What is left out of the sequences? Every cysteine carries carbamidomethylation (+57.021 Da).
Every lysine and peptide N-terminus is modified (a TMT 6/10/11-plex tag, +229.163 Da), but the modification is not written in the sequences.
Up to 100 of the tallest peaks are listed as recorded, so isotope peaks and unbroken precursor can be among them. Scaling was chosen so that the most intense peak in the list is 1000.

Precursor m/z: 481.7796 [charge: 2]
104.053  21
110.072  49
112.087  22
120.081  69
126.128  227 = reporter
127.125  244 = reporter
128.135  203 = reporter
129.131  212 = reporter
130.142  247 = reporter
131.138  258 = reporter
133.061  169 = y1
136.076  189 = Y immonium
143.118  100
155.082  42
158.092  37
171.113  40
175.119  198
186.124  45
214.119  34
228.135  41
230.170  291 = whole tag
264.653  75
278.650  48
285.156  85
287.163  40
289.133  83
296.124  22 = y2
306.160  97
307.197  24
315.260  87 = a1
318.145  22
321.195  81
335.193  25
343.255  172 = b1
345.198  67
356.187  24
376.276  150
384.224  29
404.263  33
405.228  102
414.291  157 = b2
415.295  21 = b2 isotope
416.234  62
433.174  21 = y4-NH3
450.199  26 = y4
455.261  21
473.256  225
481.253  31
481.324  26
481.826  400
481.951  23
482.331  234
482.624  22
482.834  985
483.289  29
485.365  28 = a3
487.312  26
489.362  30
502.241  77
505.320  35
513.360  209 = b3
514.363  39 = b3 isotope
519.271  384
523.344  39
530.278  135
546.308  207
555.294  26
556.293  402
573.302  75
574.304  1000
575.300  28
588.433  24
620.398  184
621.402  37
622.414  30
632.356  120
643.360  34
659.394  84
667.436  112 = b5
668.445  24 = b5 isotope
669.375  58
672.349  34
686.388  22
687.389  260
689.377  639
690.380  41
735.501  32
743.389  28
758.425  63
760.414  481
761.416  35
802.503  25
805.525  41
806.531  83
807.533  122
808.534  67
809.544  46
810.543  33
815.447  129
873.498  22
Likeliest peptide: LAVPGYN (probable, 90%)
Calculated monoisotopic mass: 961.5436 Da
Backbone bonds with an ion: 5 of 6
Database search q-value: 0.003
Protein match: Cytochrome c oxidase copper chaperone COX11 (Cox11, D3ZNJ0)
Position in protein: 307-313
Taxon: Rattus norvegicus
Observed mass: 961.545 Da

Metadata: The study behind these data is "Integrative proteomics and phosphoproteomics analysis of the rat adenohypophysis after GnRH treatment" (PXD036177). Organism(s): Rattus norvegicus. The digest was prepared with trypsin. These are HCD spectra acquired on Q Exactive HF.